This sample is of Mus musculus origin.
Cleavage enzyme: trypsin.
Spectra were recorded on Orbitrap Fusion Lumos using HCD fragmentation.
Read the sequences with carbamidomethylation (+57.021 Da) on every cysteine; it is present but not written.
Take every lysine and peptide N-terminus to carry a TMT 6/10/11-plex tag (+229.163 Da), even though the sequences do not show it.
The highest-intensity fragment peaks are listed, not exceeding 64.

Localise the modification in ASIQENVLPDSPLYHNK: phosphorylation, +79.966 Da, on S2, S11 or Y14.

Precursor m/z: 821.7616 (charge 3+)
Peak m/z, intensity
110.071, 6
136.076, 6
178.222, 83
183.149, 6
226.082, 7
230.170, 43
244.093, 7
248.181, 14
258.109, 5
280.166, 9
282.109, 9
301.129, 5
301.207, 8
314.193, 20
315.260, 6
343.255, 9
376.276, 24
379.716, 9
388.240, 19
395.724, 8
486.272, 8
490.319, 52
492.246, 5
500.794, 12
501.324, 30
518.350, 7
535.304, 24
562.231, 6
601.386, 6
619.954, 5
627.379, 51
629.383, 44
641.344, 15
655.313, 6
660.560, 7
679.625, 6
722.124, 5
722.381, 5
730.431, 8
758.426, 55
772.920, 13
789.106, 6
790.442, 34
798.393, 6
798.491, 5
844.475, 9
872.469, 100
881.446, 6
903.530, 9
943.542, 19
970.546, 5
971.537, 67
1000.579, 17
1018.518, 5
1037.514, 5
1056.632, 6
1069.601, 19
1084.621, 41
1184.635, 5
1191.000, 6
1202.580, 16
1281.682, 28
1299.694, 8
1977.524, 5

Putting the modification on S11 matches y(6)²⁺ at 500.794, y(4) at 790.442 and y(6) at 1000.579; putting it on Y14 does not. Agreement with b(5) at 758.426, b(6) at 872.469 and b(7) at 971.537 is found for S11 but not for S2. Modified at S11: ASIQENVLPDS(ph)PLYHNK.

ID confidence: 99%
Fragment assignments: 376.276 = y(1); 490.319 = y(2); 627.379 = y(3); 314.193 = y(3)²⁺; 790.442 = y(4); 395.724 = y(4)²⁺; 903.530 = y(5); 1000.579 = y(6); 500.794 = y(6)²⁺; 301.207 = b(1); 388.240 = b(2); 501.324 = b(3); 629.383 = b(4); 758.426 = b(5); 872.469 = b(6); 971.537 = b(7); 1084.621 = b(8); 1069.601 = y(7)-H3PO4; 535.304 = y(7)-H3PO4²⁺; 1184.635 = y(8)-H3PO4; 1281.682 = y(9)-H3PO4; 641.344 = y(9)-H3PO4²⁺; 601.386 = a(4); 730.431 = a(5); 844.475 = a(6); 943.542 = a(7); 1056.632 = a(8); 789.106 = p-H3PO4³⁺; 226.082 = internal EN-H2O; 244.093 = internal EN; 258.109 = internal QE; 301.129 = internal YH; 110.071 = imm(H); 136.076 = imm(Y); 230.170 = tag ion